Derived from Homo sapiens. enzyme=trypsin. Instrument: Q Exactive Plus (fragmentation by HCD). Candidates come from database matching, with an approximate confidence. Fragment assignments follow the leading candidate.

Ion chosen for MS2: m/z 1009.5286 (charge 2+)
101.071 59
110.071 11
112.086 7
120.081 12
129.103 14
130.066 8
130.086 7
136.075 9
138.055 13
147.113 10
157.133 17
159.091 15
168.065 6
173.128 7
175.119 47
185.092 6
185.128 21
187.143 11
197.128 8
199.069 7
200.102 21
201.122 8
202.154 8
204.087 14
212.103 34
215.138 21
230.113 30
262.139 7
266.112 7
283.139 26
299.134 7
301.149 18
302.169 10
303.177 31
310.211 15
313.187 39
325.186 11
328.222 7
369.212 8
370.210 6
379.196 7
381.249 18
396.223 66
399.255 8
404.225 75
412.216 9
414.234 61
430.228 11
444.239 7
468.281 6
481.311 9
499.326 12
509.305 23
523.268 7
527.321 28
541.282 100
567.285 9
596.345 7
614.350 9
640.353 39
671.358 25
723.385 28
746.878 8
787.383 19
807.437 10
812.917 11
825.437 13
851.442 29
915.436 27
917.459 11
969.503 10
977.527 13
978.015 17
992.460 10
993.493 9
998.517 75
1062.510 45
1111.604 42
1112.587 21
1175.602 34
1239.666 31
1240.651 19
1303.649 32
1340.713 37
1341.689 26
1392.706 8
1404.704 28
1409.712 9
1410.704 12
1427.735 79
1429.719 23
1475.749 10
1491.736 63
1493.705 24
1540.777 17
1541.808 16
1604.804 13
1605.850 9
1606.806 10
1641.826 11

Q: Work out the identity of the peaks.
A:
* 175.119 = y1 +R
* 303.177 = y2 +Q
* 404.225 = y3 +T
* 541.282 = y4 +H
* 640.353 = y5 +V
* 787.383 = y6 +M[Oxidation]
* 915.436 = y7 +Q
* 1062.510 = y8 +F
* 1175.602 = y9 +L
* 1303.649 = y10 +Q
* 1404.704 = y11 +T
* 1491.736 = y12 +S
* 1604.804 = y13 +L
* 917.459 = y15++ +QT
* 185.128 = b2 +LA
* 313.187 = b3 +Q
* 414.234 = b4 +T
* 527.321 = b5 +L
* 614.350 = b6 +S
* 523.268 = y4-H2O
* 723.385 = y6-CH4SO
* 851.442 = y7-CH4SO
* 998.517 = y8-CH4SO
* 1111.604 = y9-CH4SO
* 1340.713 = y11-CH4SO
* 1427.735 = y12-CH4SO
* 396.223 = b4-H2O
* 509.305 = b5-H2O
* 596.345 = b6-H2O
* 825.437 = b8-H2O
* 157.133 = a2
* 499.326 = a5
* 977.527 = precursor-CH4SO++
* 173.128 = int(LS-CO)
* 187.143 = int(TL-CO)
* 197.128 = int(TL-H2O)
* 200.102 = int(AQ)
* 201.122 = int(LS)
* 212.103 = int(QT-H2O)
* 215.138 = int(TL)
* 230.113 = int(QT)
* 283.139 = int(AQT-H2O)
* 301.149 = int(AQT)
* 302.169 = int(TLS)
* 430.228 = int(QTLS)
* 101.071 = immonium Q
* 110.071 = immonium H
* 112.086 = immonium R-NH3
* 120.081 = immonium F

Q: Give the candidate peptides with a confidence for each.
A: LAQTLSTQLFQM[Oxidation]VHTQR (confidence 99%)

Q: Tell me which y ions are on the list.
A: y1, y2, y3, y4, y5, y6, y7, y8, y9, y10, y11, y12, y13 and y15.

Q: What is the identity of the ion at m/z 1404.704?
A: The m/z 1404.704 peak is y11, meaning the last 11 residues (TQLFQMVHTQR), charge 1+.

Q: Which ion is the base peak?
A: m/z 541.282 is assigned as y4, that is, the last 4 residues (HTQR), charge 1+.

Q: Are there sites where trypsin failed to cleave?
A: None present.